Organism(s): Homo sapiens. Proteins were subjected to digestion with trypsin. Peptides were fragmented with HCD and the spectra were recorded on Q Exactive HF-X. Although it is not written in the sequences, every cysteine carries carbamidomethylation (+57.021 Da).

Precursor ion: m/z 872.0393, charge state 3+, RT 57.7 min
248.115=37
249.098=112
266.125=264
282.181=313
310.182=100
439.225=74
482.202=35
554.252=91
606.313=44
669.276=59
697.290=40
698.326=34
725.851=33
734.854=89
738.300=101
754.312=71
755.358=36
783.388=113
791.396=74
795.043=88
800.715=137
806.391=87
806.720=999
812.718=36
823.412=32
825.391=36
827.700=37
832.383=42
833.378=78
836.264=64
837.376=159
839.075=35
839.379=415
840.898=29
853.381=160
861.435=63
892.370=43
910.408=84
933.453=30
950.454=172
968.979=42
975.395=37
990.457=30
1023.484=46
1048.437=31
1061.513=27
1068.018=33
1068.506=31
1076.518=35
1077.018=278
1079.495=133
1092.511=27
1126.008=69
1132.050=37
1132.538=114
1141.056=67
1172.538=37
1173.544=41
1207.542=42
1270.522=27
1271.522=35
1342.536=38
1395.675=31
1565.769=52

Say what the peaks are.
* 310.182 = y2
* 439.225 = y3
* 554.252 = y4
* 669.276 = y5
* 1048.437 = y8
* 266.125 = b2
* 482.202 = b4
* 697.290 = b6
* 754.312 = b7
* 853.381 = b8
* 910.408 = b9
* 1023.484 = b10
* 738.300 = y6-H3PO4
* 837.376 = y7-H3PO4
* 950.454 = y8-H3PO4
* 1079.495 = y9-H3PO4
* 606.313 = y10-H3PO4^2+
* 832.383 = y14-H3PO4^2+
* 1126.008 = y20-H3PO4^2+
* 248.115 = b2-H2O
* 249.098 = b2-NH3
* 1092.511 = b11-H3PO4
* 1207.542 = b12-H3PO4
* 734.854 = b14-H3PO4^2+
* 791.396 = b15-H3PO4^2+
* 825.391 = a8
* 839.379 = prec-H3PO4^3+

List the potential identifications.
- HQSESQGVGLS(ph)DK(+4)ELVS(ph)DDEER(+6)	99%

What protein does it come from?
Breast cancer type 1 susceptibility protein (BRCA1, P38398), residues 1326 to 1347.

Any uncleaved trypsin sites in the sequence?
Missed sites: 0.

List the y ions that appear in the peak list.
y2, y3, y4, y5 and y8.